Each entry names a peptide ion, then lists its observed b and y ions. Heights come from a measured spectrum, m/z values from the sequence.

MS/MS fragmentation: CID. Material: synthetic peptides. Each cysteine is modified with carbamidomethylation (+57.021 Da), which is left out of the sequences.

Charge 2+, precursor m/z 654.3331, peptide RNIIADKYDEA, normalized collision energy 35
219.098: 1.0 = y2;
271.151: 1.0 = b2;
334.124: 1.0 = y3;
384.235: 12.0 = b3;
462.719: 1.0 = y8++;
487.775: 24.0 = b8++;
497.319: 62.0 = b4;
519.261: 3.0 = y9++;
545.288: 100.0 = b9++;
568.357: 36.0 = b5;
576.283: 3.0 = y10++;
609.809: 32.0 = b10++;
625.283: 24.0 = y5;
683.383: 62.0 = b6;
740.310: 7.0 = y6;
811.478: 47.0 = b7;
924.431: 3.0 = y8;
974.542: 14.0 = b8;
1037.515: 2.0 = y9;
1089.569: 7.0 = b9;
1151.558: 3.0 = y10

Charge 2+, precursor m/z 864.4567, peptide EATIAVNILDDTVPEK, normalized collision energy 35
373.208: 100.0 = y3;
472.277: 10.0 = y4;
486.256: 3.0 = b5;
573.324: 4.0 = y5;
585.324: 5.0 = b6;
688.351: 8.0 = y6;
699.367: 3.0 = b7;
713.893: 4.0 = y13++;
764.417: 4.0 = y14++;
803.378: 26.0 = y7;
812.451: 9.0 = b8;
916.462: 31.0 = y8;
925.535: 6.0 = b9;
1029.546: 10.0 = y9;
1040.562: 7.0 = b10;
1143.589: 40.0 = y10;
1155.589: 6.0 = b11;
1242.658: 21.0 = y11;
1256.637: 13.0 = b12;
1313.695: 20.0 = y12;
1355.705: 61.0 = b13;
1426.779: 3.0 = y13;
1581.801: 3.0 = b15

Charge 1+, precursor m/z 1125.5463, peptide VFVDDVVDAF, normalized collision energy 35
461.239: 3.0 = b4;
550.287: 2.0 = y5;
576.266: 9.0 = b5;
675.335: 32.0 = b6;
774.403: 22.0 = b7;
879.409: 3.0 = y8;
889.430: 22.0 = b8;
960.467: 100.0 = b9;
1026.478: 3.0 = y9

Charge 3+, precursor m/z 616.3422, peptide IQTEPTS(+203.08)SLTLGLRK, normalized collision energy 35
242.150: 7.0 = b2;
343.198: 1.0 = b3;
472.240: 2.0 = b4;
473.319: 1.0 = y4;
586.404: 1.0 = y5;
688.393: 14.0 = y11++;
752.914: 9.0 = y12++;
803.438: 100.0 = y13++;
867.468: 4.0 = y14++

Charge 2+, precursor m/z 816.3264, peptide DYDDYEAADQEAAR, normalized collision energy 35
246.156: 5.0 = y2;
279.098: 5.0 = b2;
317.193: 11.0 = y3;
394.124: 5.0 = b3;
446.236: 16.0 = y4;
509.151: 14.0 = b4;
562.254: 3.0 = y10++;
574.294: 26.0 = y5;
619.768: 4.0 = y11++;
672.215: 38.0 = b5;
677.281: 9.0 = y12++;
689.321: 84.0 = y6;
758.813: 8.0 = y13++;
760.358: 80.0 = y7;
801.257: 42.0 = b6;
831.396: 100.0 = y8;
872.294: 40.0 = b7;
943.332: 52.0 = b8;
960.438: 59.0 = y9;
1058.359: 12.0 = b9;
1123.501: 24.0 = y10;
1186.417: 15.0 = b10;
1238.528: 8.0 = y11;
1315.460: 13.0 = b11;
1353.555: 8.0 = y12;
1386.497: 12.0 = b12;
1457.534: 17.0 = b13

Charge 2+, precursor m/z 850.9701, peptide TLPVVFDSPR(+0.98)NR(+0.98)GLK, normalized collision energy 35
317.218: 5.0 = y3;
411.260: 2.0 = b4;
474.303: 1.0 = y4;
510.329: 7.0 = b5;
588.346: 5.0 = y5;
645.844: 3.0 = y11++;
657.397: 4.0 = b6;
743.904: 100.0 = y13++;
745.432: 5.0 = y6;
772.424: 12.0 = b7;
777.917: 1.0 = b14++;
800.446: 1.0 = y14++;
842.484: 26.0 = y7;
859.456: 2.0 = b8;
929.516: 20.0 = y8;
1044.543: 15.0 = y9;
1113.594: 3.0 = b10;
1191.612: 25.0 = y10;
1227.637: 2.0 = b11;
1290.680: 7.0 = y11;
1384.722: 4.0 = b12;
1441.743: 1.0 = b13;
1486.801: 1.0 = y13;
1554.828: 4.0 = b14

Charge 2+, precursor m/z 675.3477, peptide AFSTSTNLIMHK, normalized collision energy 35
219.113: 7.0 = b2;
284.172: 10.0 = y2;
306.145: 7.0 = b3;
378.215: 1.0 = y6++;
415.212: 30.0 = y3;
428.739: 1.0 = y7++;
472.255: 5.0 = y8++;
522.779: 20.0 = y9++;
528.296: 23.0 = y4;
566.295: 100.0 = y10++;
595.272: 5.0 = b6;
602.295: 2.0 = b11++;
639.829: 21.0 = y11++;
641.380: 13.0 = y5;
709.315: 1.0 = b7;
755.423: 21.0 = y6;
822.399: 11.0 = b8;
856.471: 35.0 = y7;
935.483: 9.0 = b9;
943.503: 46.0 = y8;
1044.551: 23.0 = y9;
1066.524: 5.0 = b10;
1131.583: 47.0 = y10;
1203.583: 18.0 = b11

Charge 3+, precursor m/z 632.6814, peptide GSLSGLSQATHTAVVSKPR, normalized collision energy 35
272.172: 2.0 = y2;
293.687: 3.0 = y5++;
343.221: 4.0 = y6++;
345.177: 6.0 = b4;
400.267: 3.0 = y3;
402.198: 2.0 = b5;
429.264: 2.0 = y8++;
487.299: 16.0 = y4;
497.793: 14.0 = y9++;
515.282: 4.0 = b6;
548.317: 8.0 = y10++;
570.786: 1.0 = b12++;
583.836: 9.0 = y11++;
586.367: 16.0 = y5;
602.314: 2.0 = b7;
606.304: 5.0 = b13++;
647.865: 12.0 = y12++;
655.839: 5.0 = b14++;
685.436: 10.0 = y6;
691.381: 84.0 = y13++;
705.373: 2.0 = b15++;
730.373: 1.0 = b8;
747.923: 25.0 = y14++;
748.889: 10.0 = b16++;
756.473: 2.0 = y7;
776.434: 95.0 = y15++;
801.410: 2.0 = b9;
819.950: 100.0 = y16++;
857.520: 2.0 = y8;
876.492: 8.0 = y17++;
1211.601: 2.0 = b13;
1310.670: 1.0 = b14

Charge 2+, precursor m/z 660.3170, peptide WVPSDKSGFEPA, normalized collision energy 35
187.108: 1.0 = y2;
286.155: 19.0 = b2;
517.743: 100.0 = y10++;
567.267: 2.0 = b10++;
585.267: 3.0 = b5;
607.272: 3.0 = y6;
615.793: 13.0 = b11++;
735.367: 1.0 = y7;
850.394: 2.0 = y8;
937.426: 2.0 = y9;
1004.484: 2.0 = b9;
1034.479: 88.0 = y10;
1133.547: 9.0 = y11

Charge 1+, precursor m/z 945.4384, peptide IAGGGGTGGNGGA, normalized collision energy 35
318.141: 2.0 = y4;
375.162: 2.0 = y5;
413.214: 4.0 = b6;
432.184: 7.0 = y6;
514.262: 7.0 = b7;
533.231: 16.0 = y7;
571.283: 5.0 = b8;
590.253: 31.0 = y8;
628.305: 4.0 = b9;
647.274: 18.0 = y9;
704.296: 100.0 = y10;
742.348: 46.0 = b10;
799.369: 19.0 = b11;
856.391: 25.0 = b12

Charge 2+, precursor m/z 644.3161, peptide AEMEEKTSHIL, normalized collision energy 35
201.087: 8.0 = b2;
245.186: 7.0 = y2;
332.127: 5.0 = b3;
382.245: 5.0 = y3;
414.235: 1.0 = y7++;
461.170: 8.0 = b4;
469.277: 10.0 = y4;
478.756: 26.0 = y8++;
522.227: 100.0 = b9++;
544.276: 68.0 = y9++;
570.325: 24.0 = y5;
578.769: 76.0 = b10++;
590.213: 8.0 = b5;
608.798: 9.0 = y10++;
698.420: 14.0 = y6;
718.308: 2.0 = b6;
819.355: 5.0 = b7;
827.462: 16.0 = y7;
906.387: 7.0 = b8;
956.505: 27.0 = y8;
1043.446: 29.0 = b9;
1087.545: 11.0 = y9

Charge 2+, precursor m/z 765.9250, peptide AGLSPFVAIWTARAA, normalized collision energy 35
242.150: 2.0 = b3;
317.193: 9.0 = y3;
329.182: 12.0 = b4;
388.230: 12.0 = y4;
426.235: 3.0 = b5;
430.243: 1.0 = y8++;
489.278: 31.0 = y5;
553.311: 2.0 = y10++;
573.303: 7.0 = b6;
601.838: 21.0 = y11++;
645.354: 16.0 = y12++;
672.372: 43.0 = b7;
675.357: 64.0 = y6;
685.883: 92.0 = b13++;
701.896: 6.0 = y13++;
721.401: 100.0 = b14++;
730.406: 13.0 = y14++;
743.409: 100.0 = b8;
788.441: 29.0 = y7;
856.493: 34.0 = b9;
859.478: 51.0 = y8;
958.547: 14.0 = y9;
1042.572: 23.0 = b10;
1105.615: 5.0 = y10;
1143.620: 9.0 = b11;
1202.668: 60.0 = y11;
1214.657: 6.0 = b12;
1289.700: 7.0 = y12

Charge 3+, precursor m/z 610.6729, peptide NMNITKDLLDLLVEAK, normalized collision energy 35
218.150: 11.0 = y2;
246.091: 23.0 = b2;
280.176: 3.0 = y5++;
336.718: 1.0 = y6++;
347.193: 17.0 = y3;
351.684: 2.0 = b6++;
360.134: 5.0 = b3;
394.232: 4.0 = y7++;
409.197: 7.0 = b7++;
446.261: 75.0 = y4;
450.774: 13.0 = y8++;
465.739: 26.0 = b8++;
473.218: 3.0 = b4;
507.316: 6.0 = y9++;
522.281: 36.0 = b9++;
559.345: 62.0 = y5;
564.829: 7.0 = y10++;
574.265: 10.0 = b5;
579.795: 57.0 = b10++;
628.877: 3.0 = y11++;
636.337: 40.0 = b11++;
672.429: 34.0 = y6;
679.401: 11.0 = y12++;
692.879: 29.0 = b12++;
702.360: 5.0 = b6;
735.943: 3.0 = y13++;
742.413: 28.0 = b13++;
787.456: 100.0 = y7;
792.964: 89.0 = y14++;
806.934: 9.0 = b14++;
817.387: 13.0 = b7;
842.453: 9.0 = b15++;
858.484: 3.0 = y15++;
900.540: 32.0 = y8;
930.471: 18.0 = b8;
1043.555: 5.0 = b9;
1158.582: 4.0 = b10;
1271.666: 1.0 = b11